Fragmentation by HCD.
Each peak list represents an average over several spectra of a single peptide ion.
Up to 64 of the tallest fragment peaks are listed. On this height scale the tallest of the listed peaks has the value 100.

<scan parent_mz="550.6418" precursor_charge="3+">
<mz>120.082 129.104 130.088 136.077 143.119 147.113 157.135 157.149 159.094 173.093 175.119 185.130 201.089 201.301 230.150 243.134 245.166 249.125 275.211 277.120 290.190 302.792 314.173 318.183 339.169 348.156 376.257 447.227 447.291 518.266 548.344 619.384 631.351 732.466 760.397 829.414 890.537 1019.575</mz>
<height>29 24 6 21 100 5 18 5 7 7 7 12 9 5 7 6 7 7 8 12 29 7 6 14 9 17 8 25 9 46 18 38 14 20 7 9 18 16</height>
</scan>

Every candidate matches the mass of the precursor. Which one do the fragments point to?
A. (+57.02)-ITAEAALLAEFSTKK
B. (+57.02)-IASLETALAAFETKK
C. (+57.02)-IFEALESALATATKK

Answer: C

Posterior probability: 99%
Interpreted peaks:
a1+ 143.119
b4+ 518.266
y6+ 619.384
immonium F 120.082
a2+ 290.190
b3+ 447.227
y1-H2O+ 129.104
y7+ 732.466
y5+ 548.344
int(AL-CO) 157.135
y9+ 890.537
int(FEA) 348.156
y10+ 1019.575
b5+ 631.351
b2+ 318.183
int(AL) 185.130
int(FE) 277.120
int(EA) 201.089
y4+ 447.291
b7-H2O+ 829.414
y3+ 376.257
y2+ 275.211
b6+ 760.397
int(AT) 173.093
int(FE-CO) 249.125
int(TK) 230.150
int(EAL) 314.173
int(LE) 243.134
y1-NH3+ 130.088
y1+ 147.113